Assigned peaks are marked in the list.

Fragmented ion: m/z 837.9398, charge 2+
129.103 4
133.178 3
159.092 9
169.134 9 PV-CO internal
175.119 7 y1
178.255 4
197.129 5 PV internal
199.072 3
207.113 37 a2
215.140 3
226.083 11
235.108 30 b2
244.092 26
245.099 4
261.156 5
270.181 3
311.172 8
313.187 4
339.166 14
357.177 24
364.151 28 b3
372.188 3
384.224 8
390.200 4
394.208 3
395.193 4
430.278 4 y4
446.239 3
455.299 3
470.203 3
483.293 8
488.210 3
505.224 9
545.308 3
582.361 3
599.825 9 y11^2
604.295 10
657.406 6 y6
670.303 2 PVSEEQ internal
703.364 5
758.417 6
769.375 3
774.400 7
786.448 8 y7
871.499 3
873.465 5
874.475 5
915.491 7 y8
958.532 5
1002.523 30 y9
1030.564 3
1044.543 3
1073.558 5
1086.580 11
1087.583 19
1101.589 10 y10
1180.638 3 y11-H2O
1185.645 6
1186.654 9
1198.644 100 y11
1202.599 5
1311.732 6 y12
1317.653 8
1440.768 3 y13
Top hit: SFELPVSEEQVAAIR (confidence 99%)
Modifications: none; Molecular formula: C74H119N19O25; Calculated monoisotopic mass: 1673.8625 Da; Precursor mass error: +1.5 ppm; Cleavages seen: 10 of 14; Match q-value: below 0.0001; Precursor neutral mass: 1673.865 Da; Stretches of unproven order: S1-F2, Q10-V11, A12-I14
Probable co-eluting peptide: ENLMVGGVVAVVDENK, charge 2, m/z 836.93; its peaks: b2 244.092, y2 261.156, b3 357.177, y3 390.200, y4 505.224, y5 604.295, y6 703.364, y7 774.400, y8 873.465, y11 1086.580, y12 1185.645

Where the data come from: Organism: Moorella thermoacetica ATCC 39073. Experimental condition: strain: ATCC 39073. The digestion used trypsin. Instrument = Orbitrap Fusion Lumos; fragmentation = HCD.